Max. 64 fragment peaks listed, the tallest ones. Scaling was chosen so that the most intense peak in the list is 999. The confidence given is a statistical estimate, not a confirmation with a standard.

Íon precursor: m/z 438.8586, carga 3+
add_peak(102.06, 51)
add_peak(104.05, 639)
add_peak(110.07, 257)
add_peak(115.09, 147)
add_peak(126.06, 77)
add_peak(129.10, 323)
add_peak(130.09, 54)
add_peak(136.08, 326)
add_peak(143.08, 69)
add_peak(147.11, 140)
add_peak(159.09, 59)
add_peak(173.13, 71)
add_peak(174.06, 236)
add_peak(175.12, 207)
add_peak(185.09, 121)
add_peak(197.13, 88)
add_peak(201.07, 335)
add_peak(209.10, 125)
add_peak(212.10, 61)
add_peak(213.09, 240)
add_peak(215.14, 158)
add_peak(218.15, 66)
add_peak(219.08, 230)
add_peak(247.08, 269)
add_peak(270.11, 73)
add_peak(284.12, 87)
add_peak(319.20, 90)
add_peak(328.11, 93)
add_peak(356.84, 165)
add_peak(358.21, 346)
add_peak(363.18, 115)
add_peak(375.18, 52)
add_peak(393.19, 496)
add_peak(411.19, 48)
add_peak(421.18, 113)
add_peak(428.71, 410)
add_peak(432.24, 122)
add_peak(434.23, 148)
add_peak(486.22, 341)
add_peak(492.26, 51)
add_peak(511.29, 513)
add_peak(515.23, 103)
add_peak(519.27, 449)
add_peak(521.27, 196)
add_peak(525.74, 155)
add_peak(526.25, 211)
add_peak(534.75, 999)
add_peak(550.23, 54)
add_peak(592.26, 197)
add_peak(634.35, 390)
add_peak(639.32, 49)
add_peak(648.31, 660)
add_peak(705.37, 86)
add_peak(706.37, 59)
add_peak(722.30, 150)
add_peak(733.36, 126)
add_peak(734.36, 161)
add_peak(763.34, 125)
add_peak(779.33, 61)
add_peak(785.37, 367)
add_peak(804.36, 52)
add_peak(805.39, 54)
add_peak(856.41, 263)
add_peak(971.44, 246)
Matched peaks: [(175.12, "y1 +R"), (432.24, "y3 +AW"), (519.27, "y4 +S"), (648.31, "y5 +E"), (785.37, "y6 +H"), (393.19, "y6^2"), (856.41, "y7 +A"), (428.71, "y7^2"), (971.44, "y8 +D"), (486.22, "y8^2"), (534.75, "y9^2 +P"), (356.84, "y9^3"), (592.26, "y10^2 +D"), (247.08, "b2 +MD"), (525.74, "y9-H2O^2"), (219.08, "a2"), (185.09, "internal DP-CO"), (209.10, "internal AH"), (213.09, "internal DP"), (284.12, "internal PDA"), (328.11, "internal DPD"), (421.18, "internal PDAH"), (550.23, "internal PDAHE"), (102.06, "immonium E"), (104.05, "immonium M"), (110.07, "immonium H"), (159.09, "immonium W")]
Proposed sequence: MDPDAHESAWR
Assignment confidence: high, 99%
Runners-up: none
Mods: none; Chemical formula: C55H79N17O19S; Error: +6.1 ppm; Matched intensity: 58%; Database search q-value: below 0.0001; Source protein: Ribosomal RNA small subunit methyltransferase H (rsmH, P62470); Position in protein: 139-149; Precursor neutral mass: 1313.554 Da; Order not fixed by the main ion series: A9-W10
Another precursor seems to contribute: KIGPDPASIDTAK (3+, m/z 438.25): y1 147.11, y2 218.15, y3 319.20, y4 434.23, b5 511.29, y6 634.35

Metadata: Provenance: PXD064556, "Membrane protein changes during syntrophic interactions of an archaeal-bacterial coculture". Species listed for the study: Nitratidesulfovibrio vulgaris str. Hildenborough and Methanococcus maripaludis S2. Experimental condition: material: whole cells; medium: CCMA medium, anaerobic, 37 °C; time: stationary phase. Proteolytic enzyme: trypsin. Spectra were recorded on Orbitrap Exploris 480 using HCD fragmentation.